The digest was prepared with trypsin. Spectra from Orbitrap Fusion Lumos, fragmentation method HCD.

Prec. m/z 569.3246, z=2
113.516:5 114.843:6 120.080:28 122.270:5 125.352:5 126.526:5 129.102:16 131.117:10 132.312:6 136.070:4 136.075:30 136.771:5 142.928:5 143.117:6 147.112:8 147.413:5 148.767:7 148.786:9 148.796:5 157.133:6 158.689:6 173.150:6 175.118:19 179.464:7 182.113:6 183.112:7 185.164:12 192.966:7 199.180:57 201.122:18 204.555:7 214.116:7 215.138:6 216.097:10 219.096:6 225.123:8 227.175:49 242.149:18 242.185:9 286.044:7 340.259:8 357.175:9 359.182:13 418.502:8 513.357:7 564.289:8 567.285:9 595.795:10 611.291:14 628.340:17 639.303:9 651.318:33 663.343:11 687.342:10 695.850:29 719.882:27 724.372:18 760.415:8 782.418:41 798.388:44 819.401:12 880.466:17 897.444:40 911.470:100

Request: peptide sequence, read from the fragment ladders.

A neutral mass of 1136.635 Da follows from the precursor at m/z 569.3246 with charge 2+.

Series: y; read from: C-terminus; start: water plus a proton (19.018):
y1 175.118: +156.100 = R
y? 564.289: +389.171 = a gap that this step does not resolve
y? 651.318: +87.029 = S
y? 798.388: +147.070 = F
y? 911.470: +113.082 = L/I
From: last y ion; to: whole peptide (MH+); difference: 226.17 = perhaps L/I + L/I

In the b series, reading runs from the N-terminus and begins at a proton (1.007):
b2 227.175: +226.168 = perhaps L/I + L/I
b3 340.259: +113.084 = L/I

Reading, N- to C-terminus: [gap 226.168]LFS[gap 389.171]R (unresolved stretches are given as masses). L = Leu or Ile.

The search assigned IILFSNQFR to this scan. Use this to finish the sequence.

226.168: II, 226.168 by calculation
389.171: NQF, 389.170 by calculation
Total: 1136.634 Da calculated, 1136.635 Da from the precursor.

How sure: 99%
Peak annotations:
y1 175.118
y4 564.289
y5 651.318
y6 798.388
y7 911.470
b2 227.175
b3 340.259
a2 199.180
F immonium 120.080